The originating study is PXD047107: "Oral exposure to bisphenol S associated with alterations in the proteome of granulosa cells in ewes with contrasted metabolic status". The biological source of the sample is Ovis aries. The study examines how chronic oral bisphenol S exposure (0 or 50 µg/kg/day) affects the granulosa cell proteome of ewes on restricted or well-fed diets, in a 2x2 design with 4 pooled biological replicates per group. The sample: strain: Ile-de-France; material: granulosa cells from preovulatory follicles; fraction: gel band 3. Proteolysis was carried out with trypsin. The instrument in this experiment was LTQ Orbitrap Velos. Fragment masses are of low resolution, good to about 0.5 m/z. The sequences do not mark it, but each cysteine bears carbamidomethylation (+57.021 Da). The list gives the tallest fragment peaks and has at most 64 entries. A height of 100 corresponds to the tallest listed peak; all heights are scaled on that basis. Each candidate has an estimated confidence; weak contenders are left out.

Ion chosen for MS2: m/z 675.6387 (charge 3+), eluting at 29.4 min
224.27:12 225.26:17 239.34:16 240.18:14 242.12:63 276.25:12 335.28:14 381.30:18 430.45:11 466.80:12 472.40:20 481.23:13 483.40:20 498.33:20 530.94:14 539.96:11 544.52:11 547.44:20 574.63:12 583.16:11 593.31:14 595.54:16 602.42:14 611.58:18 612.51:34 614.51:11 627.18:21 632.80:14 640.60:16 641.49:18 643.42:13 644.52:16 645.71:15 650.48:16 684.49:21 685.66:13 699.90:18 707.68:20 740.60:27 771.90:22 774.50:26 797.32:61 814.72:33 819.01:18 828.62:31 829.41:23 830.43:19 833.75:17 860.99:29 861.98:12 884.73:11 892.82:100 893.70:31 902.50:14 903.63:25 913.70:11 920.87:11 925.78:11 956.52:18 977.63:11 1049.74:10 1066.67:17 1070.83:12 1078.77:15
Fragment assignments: -
What it could be: unassigned
Precursor neutral mass: 2023.894 Da